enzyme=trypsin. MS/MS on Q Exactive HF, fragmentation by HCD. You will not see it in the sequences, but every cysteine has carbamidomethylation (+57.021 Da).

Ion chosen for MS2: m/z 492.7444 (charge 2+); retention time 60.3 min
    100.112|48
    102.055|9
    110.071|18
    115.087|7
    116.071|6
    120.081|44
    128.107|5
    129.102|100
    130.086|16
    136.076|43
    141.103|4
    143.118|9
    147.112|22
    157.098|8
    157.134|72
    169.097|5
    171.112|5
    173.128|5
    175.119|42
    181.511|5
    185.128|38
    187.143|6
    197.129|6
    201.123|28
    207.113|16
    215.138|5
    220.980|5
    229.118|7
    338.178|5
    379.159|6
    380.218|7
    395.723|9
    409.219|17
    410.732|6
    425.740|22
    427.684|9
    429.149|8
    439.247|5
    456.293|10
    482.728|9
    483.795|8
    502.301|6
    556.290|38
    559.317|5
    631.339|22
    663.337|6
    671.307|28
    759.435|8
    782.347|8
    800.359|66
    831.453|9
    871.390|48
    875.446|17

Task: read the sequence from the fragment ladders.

With a charge of 2+, the precursor at m/z 492.7444 amounts to 983.474 Da as a neutral molecule.

Starting from water plus a proton (19.018), the y series reads from the C-terminus:
y1 175.119: +156.101 = R
y2 338.178: +163.059 = Y
y3 409.219: +71.041 = A
y4 556.290: +147.071 = F
y5 671.307: +115.017 = D
y6 800.359: +129.052 = E
y7 871.390: +71.031 = A
From the final y ion to the whole peptide (MH+): 113.09 = L/I

Matched to LAEDFAYR, 983.471 Da calc. Caveat: nothing in these steps tells L from I.

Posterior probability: 0.99
Peak identities: 102.055 is imm E; 120.081 is imm F; 136.076 is imm Y; 157.134 is a(2); 175.119 is y(1); 185.128 is b(2); 338.178 is y(2); 409.219 is y(3); 427.684 is y(7)-NH3++; 556.290 is y(4); 671.307 is y(5); 782.347 is y(6)-H2O; 800.359 is y(6); 871.390 is y(7)